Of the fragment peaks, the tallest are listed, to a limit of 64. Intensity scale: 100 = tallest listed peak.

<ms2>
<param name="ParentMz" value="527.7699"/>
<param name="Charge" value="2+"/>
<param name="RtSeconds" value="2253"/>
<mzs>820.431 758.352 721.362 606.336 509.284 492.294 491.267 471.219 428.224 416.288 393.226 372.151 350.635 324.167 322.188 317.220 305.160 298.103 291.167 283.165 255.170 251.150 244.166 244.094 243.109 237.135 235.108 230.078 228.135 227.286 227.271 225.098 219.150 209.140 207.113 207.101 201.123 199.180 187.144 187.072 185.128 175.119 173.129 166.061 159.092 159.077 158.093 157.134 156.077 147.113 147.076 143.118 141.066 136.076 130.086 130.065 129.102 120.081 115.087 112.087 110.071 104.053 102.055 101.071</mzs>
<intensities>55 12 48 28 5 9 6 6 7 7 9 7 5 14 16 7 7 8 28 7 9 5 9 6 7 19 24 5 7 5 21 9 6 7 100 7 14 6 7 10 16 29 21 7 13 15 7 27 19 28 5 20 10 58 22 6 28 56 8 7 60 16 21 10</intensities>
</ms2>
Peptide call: SFVDNVAFR [0.99]
Modified residues: none | Molecular formula: C48H71N13O14 | Monoisotopic mass: 1053.5243 Da | Error: +0.9 ppm | Intensity explained: 36% | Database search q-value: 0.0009 | Order not shown by the fragments: S1-F2
Marked peaks: 207.113 = a_2; 120.081 = F immonium; 820.431 = y_7; 721.362 = y_6; 175.119 = y_1; 606.336 = y_5; 235.108 = b_2; 322.188 = y_2; 393.226 = y_3; 492.294 = y_4; 112.087 = R-NH3 immonium; 305.160 = y_2-NH3; 158.093 = y_1-NH3

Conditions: The proteins had been digested by trypsin. Fragmentation | HCD.